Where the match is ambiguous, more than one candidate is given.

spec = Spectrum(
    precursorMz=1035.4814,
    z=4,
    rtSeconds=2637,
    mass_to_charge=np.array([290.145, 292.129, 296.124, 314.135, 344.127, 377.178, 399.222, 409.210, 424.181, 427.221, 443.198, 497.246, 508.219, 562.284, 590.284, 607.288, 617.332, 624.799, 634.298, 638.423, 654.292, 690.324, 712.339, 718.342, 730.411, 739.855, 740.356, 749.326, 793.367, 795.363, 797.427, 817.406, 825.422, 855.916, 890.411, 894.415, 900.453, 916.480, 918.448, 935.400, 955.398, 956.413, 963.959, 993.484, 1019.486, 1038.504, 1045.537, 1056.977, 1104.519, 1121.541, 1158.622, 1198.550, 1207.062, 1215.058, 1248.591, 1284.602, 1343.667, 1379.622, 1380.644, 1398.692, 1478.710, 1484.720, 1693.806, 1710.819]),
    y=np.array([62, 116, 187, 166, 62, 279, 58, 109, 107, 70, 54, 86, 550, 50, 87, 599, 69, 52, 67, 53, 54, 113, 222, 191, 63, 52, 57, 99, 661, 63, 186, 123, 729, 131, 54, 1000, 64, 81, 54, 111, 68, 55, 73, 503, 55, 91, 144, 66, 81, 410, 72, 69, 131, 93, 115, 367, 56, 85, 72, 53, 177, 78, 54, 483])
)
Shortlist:
1) RDPQTNLPNPDMVWDFW[+15.9949]SNVPESLYQVTWVMSDR (prob. 85%)
2) RDPQTNLPNPDMVW[+15.9949]DFWSNVPESLYQVTWVMSDR (prob. 10%)
The peaks do not settle the modification site.
PTMs: oxidation on W17
Error: -0.6 ppm
Precursor neutral mass: 4137.896 Da
What each peak is for the first candidate:
y7 894.42
b7 825.42
y6 793.37
y5 607.29
y4 508.22
y8 993.48
y14 1710.82
y9 1121.54
y10 1284.60
y3 377.18
b6 712.34
int. PESLYQ 718.34
int. PES-H2O 296.12
a7 797.43
b13 1478.71
int. PES 314.14
y14++ 855.92
int. YQ 292.13
b11 1248.59
b12++ 690.32
int. PNPD 424.18
b20++ 1215.06
int. PESLY 590.28
b4 497.25
y9-NH3 1104.52
y12 1484.72
y22++ 1380.64
int. PESL 427.22
y10-NH3++ 634.30
y2 290.15
int. PDM 344.13
b13++ 13C 740.36
b9-NH3 1019.49
int. PNPDMV 654.29
b15++ 890.41
int. PDMV 443.20
y14-NH3 1693.81
b13++ 739.86
b11++ 624.80

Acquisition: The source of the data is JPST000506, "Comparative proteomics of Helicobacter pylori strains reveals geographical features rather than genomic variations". Sample conditions: organism: Helicobacter pylori. Proteins were cut into peptides with trypsin.